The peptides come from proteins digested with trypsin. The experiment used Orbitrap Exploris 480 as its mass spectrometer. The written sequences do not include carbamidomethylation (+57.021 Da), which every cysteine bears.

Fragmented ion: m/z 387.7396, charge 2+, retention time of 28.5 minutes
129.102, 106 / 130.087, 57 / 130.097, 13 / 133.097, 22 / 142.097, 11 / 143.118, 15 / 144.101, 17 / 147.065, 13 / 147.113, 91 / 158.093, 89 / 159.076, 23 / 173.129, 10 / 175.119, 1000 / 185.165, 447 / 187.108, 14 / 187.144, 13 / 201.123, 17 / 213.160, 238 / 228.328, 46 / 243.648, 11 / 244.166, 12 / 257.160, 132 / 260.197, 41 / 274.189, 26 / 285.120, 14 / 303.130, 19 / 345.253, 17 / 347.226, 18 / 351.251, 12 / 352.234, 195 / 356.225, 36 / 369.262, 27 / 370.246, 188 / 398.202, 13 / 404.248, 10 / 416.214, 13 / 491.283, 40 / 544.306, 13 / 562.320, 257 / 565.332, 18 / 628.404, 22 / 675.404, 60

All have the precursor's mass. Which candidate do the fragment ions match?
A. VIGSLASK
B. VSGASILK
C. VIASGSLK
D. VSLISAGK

VIASGSLK, labeled C.

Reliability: 0.99
Peak identities: y1-H2O = 129.102, y1-NH3 = 130.087, y1 = 147.113, a2 = 185.165, b2 = 213.160, y2 = 260.197, internal-ASGS = 303.130, y3 = 347.226, y4 = 404.248, y5 = 491.283, y6-H2O = 544.306, y6 = 562.320, y7 = 675.404